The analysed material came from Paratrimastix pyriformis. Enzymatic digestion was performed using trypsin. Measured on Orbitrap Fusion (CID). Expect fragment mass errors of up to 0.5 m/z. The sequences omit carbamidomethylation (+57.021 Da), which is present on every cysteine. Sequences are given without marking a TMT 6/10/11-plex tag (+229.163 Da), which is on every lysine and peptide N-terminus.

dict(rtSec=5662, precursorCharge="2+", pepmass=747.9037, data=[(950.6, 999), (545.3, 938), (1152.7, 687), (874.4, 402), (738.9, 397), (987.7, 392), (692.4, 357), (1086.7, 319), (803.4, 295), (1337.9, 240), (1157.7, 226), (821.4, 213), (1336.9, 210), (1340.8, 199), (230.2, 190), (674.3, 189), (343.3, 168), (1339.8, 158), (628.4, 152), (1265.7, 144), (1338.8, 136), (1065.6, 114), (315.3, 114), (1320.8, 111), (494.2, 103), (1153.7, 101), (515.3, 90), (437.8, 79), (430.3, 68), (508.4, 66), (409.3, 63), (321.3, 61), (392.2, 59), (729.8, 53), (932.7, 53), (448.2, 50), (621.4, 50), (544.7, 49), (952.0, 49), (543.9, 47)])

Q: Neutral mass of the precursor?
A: Neutral mass: 1493.793 Da; formula: (m/z − 1.00728) × 2.

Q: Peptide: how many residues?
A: Residue count: 11.

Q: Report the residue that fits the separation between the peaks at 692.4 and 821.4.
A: The distance between the peaks is 129.0, which fits the residue mass of glutamate (E), 129.0.

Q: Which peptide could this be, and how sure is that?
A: ISDEEAIVAYR
Estimated probability: 99%

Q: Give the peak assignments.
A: {"950.6": "y8", "545.3": "b3", "1152.7": "y10", "874.4": "b6", "738.9": "precursor-18^2", "987.7": "b7", "692.4": "y6", "1086.7": "b8", "803.4": "b5", "1157.7": "b9", "821.4": "y7", "674.3": "b4", "343.3": "b1", "1065.6": "y9", "315.3": "a1", "1320.8": "b10", "1153.7": "y10 M+1", "430.3": "b2", "508.4": "y4", "409.3": "y3", "321.3": "y2-17", "392.2": "y3-17", "932.7": "y8-18", "621.4": "y5"}